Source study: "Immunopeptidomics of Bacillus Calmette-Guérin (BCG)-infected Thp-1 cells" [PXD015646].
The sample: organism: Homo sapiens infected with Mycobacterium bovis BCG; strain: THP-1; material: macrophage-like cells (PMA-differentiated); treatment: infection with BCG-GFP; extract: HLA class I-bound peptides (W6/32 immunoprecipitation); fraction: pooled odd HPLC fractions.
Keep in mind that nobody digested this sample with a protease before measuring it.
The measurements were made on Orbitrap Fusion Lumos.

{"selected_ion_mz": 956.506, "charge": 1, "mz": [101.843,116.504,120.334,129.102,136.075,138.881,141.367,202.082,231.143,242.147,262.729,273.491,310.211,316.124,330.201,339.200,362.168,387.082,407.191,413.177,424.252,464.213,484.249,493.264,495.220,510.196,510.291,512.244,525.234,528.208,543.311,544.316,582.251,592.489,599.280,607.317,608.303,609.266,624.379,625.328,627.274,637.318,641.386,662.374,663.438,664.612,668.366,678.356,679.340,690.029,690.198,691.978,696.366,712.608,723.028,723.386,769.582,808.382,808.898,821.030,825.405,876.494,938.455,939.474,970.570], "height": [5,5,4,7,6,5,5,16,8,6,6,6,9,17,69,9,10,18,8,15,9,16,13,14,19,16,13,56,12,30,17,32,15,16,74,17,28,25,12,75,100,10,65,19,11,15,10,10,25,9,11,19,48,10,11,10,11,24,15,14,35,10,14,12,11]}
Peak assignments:
- y6, 641.386
- b2, 202.082
- b3, 316.124
- b4, 413.177
- b5, 512.244
- b6, 625.328
- b7, 696.366
- b8, 825.405
- b5-NH3, 495.220
- b6-H2O, 607.317
- b6-NH3, 608.303
- b7-H2O, 678.356
- b7-NH3, 679.340
- b8-NH3, 808.382
- a5, 484.249
- a7, 668.366
- precursor-NH3, 939.474
- int. PVI, 310.211
- int. NPVI, 424.252
- int. PVIAE, 510.291
Best candidate: NSNPVIAEL (secure, 99%)
Residues the ladder does not order: N1-S2